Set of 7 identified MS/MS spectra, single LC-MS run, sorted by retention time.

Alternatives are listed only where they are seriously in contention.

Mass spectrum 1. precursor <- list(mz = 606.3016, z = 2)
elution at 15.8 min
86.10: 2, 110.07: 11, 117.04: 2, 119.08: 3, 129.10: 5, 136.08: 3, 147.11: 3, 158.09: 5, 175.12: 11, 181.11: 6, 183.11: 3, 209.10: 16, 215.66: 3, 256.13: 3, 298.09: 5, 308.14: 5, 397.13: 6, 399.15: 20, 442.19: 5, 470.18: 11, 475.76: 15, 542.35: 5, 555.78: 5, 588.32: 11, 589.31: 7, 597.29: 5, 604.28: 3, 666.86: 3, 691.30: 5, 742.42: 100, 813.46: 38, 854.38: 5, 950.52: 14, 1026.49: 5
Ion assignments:
imm. L/I: 86.10
imm. H: 110.07
y1-NH3: 158.09
y1: 175.12
internal HA-CO: 181.11
internal HA: 209.10
b3: 399.15
a4: 442.19
b4: 470.18
y10++: 475.76
y11++: 555.78
y8: 742.42
y9: 813.46
y10: 950.52
Proposed peptides: {"TC[Carbamidomethyl]HAPSAALGAR": "very likely, 90%"}
PTMs: carbamidomethylation on C2 | Monoisotopic mass: 1210.5877 Da | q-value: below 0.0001 | Source protein: Uncharacterized protein (TGME49_287180, S8F8A7) | Organism: Toxoplasma gondii

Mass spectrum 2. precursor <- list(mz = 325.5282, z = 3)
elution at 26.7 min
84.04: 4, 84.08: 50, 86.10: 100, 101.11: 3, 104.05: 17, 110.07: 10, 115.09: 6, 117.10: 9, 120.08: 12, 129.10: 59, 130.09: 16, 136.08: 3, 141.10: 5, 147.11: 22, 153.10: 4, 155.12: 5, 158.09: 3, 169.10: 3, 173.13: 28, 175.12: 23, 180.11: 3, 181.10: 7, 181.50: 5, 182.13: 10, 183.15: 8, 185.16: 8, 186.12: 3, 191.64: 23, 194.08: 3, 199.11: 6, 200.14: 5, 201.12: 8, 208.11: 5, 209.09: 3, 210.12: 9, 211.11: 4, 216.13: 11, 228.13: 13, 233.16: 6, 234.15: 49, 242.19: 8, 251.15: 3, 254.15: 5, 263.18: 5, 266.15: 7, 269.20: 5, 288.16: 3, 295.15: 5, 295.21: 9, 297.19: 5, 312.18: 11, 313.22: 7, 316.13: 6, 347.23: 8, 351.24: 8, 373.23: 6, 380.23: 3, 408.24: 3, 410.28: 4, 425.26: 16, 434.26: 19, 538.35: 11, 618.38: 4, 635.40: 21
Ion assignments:
imm. K-NH3: 84.08
imm. L/I: 86.10
imm. K: 101.11
imm. M: 104.05
y1-H2O: 129.10
y1-NH3: 130.09
y1: 147.11
y2-H2O: 216.13
y2: 234.15
b2: 242.19
internal SLS: 288.16
b3-H2O: 295.21
internal KAP: 297.19
b3: 313.22
internal PMS: 316.13
y3: 347.23
b4: 410.28
y4: 434.26
Proposed peptides: {"LKAPMSLSK": "near certain, 99%"}
PTMs: none | Monoisotopic mass: 973.5630 Da | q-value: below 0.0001 | Source protein: Ribosomal protein RPL18 (RPL18, A0A125YRB1) | Organism: Toxoplasma gondii

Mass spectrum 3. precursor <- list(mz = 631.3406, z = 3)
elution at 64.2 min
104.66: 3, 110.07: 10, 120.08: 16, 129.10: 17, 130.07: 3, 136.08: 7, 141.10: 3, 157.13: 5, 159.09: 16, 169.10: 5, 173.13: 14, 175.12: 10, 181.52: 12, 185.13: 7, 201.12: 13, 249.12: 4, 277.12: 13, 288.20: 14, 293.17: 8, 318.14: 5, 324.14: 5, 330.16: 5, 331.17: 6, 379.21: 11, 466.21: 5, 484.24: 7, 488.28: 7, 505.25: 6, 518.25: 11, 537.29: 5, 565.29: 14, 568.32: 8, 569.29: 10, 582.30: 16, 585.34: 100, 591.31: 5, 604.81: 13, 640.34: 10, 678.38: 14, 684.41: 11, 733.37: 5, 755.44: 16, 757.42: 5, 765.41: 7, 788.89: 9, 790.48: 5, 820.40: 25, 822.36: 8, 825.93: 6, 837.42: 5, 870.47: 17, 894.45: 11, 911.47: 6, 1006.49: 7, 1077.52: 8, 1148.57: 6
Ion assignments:
imm. H: 110.07
internal PA-CO: 141.10
internal AI-CO: 157.13
imm. W: 159.09
internal PA: 169.10
internal LS-CO: 173.13
y1: 175.12
internal AI: 185.13
internal LS: 201.12
y2: 288.20
y5++: 293.17
internal HW: 324.14
internal LSE: 330.16
b4: 379.21
y4: 488.28
b5: 565.29
y5-NH3: 568.32
b10++: 569.29
y5: 585.34
b11++: 604.81
b6: 678.38
y6: 684.41
y7: 755.44
b7: 765.41
y14++: 825.93
y8: 870.47
b8: 894.45
Proposed peptides: {"GAIHWLSEKDAVPAEIR": "near certain, 99%"}
PTMs: none | Monoisotopic mass: 1890.9952 Da | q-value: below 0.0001 | Source protein: glutamine--tRNA ligase (TGME49_217460, A0A125YXL3) | Organism: Toxoplasma gondii

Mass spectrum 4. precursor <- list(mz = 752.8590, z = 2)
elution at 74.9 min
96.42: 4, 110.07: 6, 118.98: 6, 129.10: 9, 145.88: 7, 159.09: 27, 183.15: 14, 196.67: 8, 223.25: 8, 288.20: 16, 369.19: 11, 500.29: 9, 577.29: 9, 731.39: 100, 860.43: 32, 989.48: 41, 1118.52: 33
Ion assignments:
imm. W: 159.09
b3-H2O: 369.19
y7: 731.39
y8: 860.43
y9: 989.48
y10: 1118.52
Proposed peptides: {"LSWEEEPLGASMR": "very likely, 90%"}
PTMs: none | Monoisotopic mass: 1503.7028 Da | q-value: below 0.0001 | Source protein: phosphatidylserine decarboxylase (TGME49_269920, S8F4I9) | Organism: Toxoplasma gondii

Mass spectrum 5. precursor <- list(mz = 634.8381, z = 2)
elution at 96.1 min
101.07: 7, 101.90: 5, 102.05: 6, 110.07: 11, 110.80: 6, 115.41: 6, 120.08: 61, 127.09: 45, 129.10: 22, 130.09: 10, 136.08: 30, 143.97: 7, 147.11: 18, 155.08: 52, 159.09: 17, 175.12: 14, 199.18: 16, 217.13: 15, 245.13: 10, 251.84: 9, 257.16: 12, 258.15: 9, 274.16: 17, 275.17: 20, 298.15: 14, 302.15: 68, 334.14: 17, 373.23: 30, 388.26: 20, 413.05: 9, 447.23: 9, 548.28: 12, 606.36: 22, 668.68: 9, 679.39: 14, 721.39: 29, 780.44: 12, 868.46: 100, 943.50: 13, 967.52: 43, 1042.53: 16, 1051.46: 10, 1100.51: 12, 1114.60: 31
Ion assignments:
imm. Q: 101.07
imm. F: 120.08
a2: 127.09
y1-H2O: 129.10
y1-NH3: 130.09
y1: 147.11
b2: 155.08
internal PF-CO: 217.13
internal PF: 245.13
y2-H2O: 257.16
y2-NH3: 258.15
a3: 274.16
y2: 275.17
b3: 302.15
internal FDA: 334.14
y3: 388.26
internal DAFL: 447.23
b5: 548.28
y5: 606.36
y6: 721.39
y7: 868.46
y8: 967.52
y9: 1114.60
Proposed peptides: {"GPFVFDAFLQK": "near certain, 99%"}
PTMs: none | Monoisotopic mass: 1267.6601 Da | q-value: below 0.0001 | Source protein: Hydrolase, NUDIX family protein (TGME49_227450, S8GFM7) | Organism: Toxoplasma gondii

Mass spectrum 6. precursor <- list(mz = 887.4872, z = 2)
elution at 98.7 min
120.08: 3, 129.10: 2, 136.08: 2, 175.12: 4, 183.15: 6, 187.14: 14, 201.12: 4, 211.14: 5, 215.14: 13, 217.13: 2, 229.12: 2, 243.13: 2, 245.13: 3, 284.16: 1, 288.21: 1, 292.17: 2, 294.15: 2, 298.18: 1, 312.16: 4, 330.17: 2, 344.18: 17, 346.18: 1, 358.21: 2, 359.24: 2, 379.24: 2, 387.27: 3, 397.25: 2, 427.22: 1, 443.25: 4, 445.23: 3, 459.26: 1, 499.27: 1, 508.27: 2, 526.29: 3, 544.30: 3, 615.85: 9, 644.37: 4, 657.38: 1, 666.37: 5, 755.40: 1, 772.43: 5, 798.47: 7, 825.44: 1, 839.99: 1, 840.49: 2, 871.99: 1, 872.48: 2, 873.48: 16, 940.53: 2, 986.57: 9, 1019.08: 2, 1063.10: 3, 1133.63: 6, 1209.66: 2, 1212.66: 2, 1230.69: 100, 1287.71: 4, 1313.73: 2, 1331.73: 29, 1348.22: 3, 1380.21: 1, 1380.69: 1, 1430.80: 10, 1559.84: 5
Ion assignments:
imm. F: 120.08
y1: 175.12
a2: 187.14
internal VT: 201.12
b2: 215.14
internal PF-CO: 217.13
internal EV: 229.12
internal LE: 243.13
internal PF: 245.13
y2: 288.21
internal VTP: 298.18
internal EVT-H2O: 312.16
internal EVT: 330.17
b3: 344.18
internal TPF: 346.18
internal PFL: 358.21
y3: 359.24
internal EVTP: 427.22
b4: 443.25
internal TPFL: 459.26
b5-H2O: 526.29
b5: 544.30
y11++: 615.85
y6: 644.37
y12++: 666.37
y7-NH3: 755.40
y7: 772.43
y8: 873.48
y9: 986.57
y10: 1133.63
y11: 1230.69
y12-H2O: 1313.73
y12: 1331.73
y13: 1430.80
y14: 1559.84
Proposed peptides: {"TLEVTPFLTQGVEALR": "very likely, 90%"}
PTMs: none | Monoisotopic mass: 1772.9672 Da | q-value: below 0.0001 | Source protein: Transmembrane protein (TGME49_206320, S8F2H8) | Organism: Toxoplasma gondii

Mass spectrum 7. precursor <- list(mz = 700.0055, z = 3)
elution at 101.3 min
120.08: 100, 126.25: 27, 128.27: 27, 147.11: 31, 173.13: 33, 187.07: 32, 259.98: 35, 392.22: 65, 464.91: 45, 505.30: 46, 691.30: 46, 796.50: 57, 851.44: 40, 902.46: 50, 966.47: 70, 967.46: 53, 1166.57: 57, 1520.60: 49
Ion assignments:
imm. F: 120.08
y1: 147.11
b2: 187.07
y4: 392.22
y5: 505.30
b6: 691.30
y8: 851.44
y9-CH4SO: 902.46
y9: 966.47
y11: 1166.57
Proposed peptides: {"ADFEEVLQSLDAM[Oxidation]QITGSK": "very likely, 90%"}
PTMs: oxidation on M13 | Monoisotopic mass: 2096.9936 Da | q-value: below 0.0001 | Source protein: Myosin-B/C (O00936) | Organism: Toxoplasma gondii

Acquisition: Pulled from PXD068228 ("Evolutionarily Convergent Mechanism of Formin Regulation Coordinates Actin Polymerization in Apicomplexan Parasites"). Species: Toxoplasma gondii ME49. Sample details: strain: ME49; extract: in-gel tryptic digest. Peptides were produced with trypsin as the protease. Spectrometer: Orbitrap Eclipse.